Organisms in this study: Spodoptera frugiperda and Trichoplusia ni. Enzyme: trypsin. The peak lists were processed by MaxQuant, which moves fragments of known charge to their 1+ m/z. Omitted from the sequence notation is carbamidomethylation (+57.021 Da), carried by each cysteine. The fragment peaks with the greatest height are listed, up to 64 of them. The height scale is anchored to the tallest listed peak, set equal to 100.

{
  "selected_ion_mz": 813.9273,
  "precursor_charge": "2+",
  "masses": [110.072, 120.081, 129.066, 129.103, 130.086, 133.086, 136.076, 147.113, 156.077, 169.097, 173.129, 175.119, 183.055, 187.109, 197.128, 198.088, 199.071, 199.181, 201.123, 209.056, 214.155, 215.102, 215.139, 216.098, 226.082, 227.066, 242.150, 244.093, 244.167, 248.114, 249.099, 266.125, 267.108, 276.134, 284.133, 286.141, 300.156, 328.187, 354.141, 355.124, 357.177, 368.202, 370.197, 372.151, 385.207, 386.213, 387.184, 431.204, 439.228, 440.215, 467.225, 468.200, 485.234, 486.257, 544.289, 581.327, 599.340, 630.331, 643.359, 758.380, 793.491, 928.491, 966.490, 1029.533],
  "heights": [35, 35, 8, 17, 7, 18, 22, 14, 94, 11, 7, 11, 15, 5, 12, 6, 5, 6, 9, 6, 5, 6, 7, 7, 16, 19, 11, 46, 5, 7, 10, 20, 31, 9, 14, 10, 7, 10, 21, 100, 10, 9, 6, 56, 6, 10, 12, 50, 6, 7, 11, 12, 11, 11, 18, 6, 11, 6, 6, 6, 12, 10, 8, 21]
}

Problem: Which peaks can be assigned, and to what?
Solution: y_1 +H = 156.077; y_2 +Q = 284.133; y_3 +F = 431.204; y_4 +I = 544.289; y_5 +V = 643.359; y_6 +D = 758.380; y_8 +GL = 928.491; y_9 +T = 1029.533; b_2 +QD = 244.093; b_3 +Q = 372.151; b_4 +L = 485.234; y_2-18 = 266.125; y_2-17 = 267.108; b_2-18 = 226.082; b_2-17 = 227.066; b_3-18 = 354.141; b_3-17 = 355.124; b_4-18 = 467.225; b_4-17 = 468.200; b_9-18 = 966.490; a_2 = 216.098; internal-DV-28 = 187.109; internal-LT-18 = 197.128; internal-QL-28 = 214.155; internal-DV = 215.102; internal-LT = 215.139; internal-QL = 242.150; internal-FQ = 276.134; internal-GLD = 286.141; internal-LDV = 328.187; internal-DQL = 357.177; internal-GLDV = 385.207; internal-TGLD = 387.184; H immonium = 110.072; F immonium = 120.081

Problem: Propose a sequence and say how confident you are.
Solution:
* QDQLLTGLDVIFQH, 0.99

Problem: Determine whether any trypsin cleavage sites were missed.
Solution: Count: 0.

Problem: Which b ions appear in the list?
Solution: b2, b3 and b4.

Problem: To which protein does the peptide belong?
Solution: protein xylosyltransferase (SFRICE_000872, A0A2H1VNZ3, Spodoptera frugiperda), residues 445 to 458; it is shared, with other genes numbering 1.

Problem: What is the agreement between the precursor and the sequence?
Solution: theoretical_mz=813.9279; error=-0.8 ppm.